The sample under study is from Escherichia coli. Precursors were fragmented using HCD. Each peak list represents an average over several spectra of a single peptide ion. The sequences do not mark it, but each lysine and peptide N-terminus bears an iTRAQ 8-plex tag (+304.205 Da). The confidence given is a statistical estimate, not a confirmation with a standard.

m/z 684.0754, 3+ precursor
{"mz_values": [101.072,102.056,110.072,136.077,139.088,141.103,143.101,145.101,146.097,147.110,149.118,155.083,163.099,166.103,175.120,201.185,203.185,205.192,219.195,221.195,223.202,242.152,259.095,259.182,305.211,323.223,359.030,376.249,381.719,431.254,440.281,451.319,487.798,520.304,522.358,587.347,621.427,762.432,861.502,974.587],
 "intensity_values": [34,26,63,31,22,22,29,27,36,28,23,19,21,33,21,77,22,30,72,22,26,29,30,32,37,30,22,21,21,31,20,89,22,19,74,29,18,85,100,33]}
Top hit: AGSLEVIQAAANVAK (near certain, 99%)
Modified residues: only the fixed ones | From protein: NADH-quinone oxidoreductase subunit G (nuoG, P33602) | Organism: Escherichia coli | Order taken from the database: G2-S3, L4-E5, Q8-N12
Assigned peaks:
101.072: imm Q
102.056: imm E
305.211: whole tag
376.249: b1
451.319: y1
520.304: b3
522.358: y2
621.427: y3
762.432: b5
861.502: b6
974.587: b7